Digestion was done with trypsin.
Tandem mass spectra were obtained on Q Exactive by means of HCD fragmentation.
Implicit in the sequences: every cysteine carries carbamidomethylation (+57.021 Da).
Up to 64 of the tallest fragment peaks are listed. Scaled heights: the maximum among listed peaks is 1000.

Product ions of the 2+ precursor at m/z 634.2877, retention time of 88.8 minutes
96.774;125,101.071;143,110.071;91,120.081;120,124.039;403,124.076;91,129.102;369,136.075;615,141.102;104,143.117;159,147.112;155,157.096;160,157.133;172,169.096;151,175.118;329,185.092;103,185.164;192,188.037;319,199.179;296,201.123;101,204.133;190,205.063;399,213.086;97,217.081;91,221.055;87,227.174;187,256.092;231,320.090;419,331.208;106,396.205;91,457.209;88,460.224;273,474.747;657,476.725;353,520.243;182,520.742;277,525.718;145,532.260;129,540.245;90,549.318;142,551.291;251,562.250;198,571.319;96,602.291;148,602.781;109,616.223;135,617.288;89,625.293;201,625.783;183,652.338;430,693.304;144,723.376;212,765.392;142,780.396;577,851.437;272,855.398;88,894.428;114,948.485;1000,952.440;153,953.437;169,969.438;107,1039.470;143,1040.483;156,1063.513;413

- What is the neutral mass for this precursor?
  1266.561 Da. Working: subtract the proton mass 1.00728 from the m/z, then multiply by 2.

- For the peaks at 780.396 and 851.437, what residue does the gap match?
  Observed difference: 71.041. Matching residue: alanine (A). Residue mass: 71.037.

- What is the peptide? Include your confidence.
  {"GM[Oxidation]DPAGATGYGVR": "near certain, 99%"}

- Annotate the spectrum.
  y(10) = 948.49, y(10)^2 = 474.75, imm Y = 136.08, y(8) = 780.40, y(6) = 652.34, b(3) = 320.09, y(11) = 1063.51, b(2) = 205.06, internal GV-CO = 129.10, y(1) = 175.12, y(9) = 851.44, y(5) = 551.29, b(3)-CH4SO = 256.09, y(7) = 723.38, internal GV = 157.10, internal PA = 169.10, p-CH4SO^2 = 602.29, y(11)^2 = 532.26, y(3) = 331.21, internal PA-CO = 141.10, internal DP-CO = 185.09, internal DP = 213.09

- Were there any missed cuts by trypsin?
  Missed sites: 0.

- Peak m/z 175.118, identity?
  The signal at m/z 175.118 is annotated y(1): the last residue (R), charge 1+.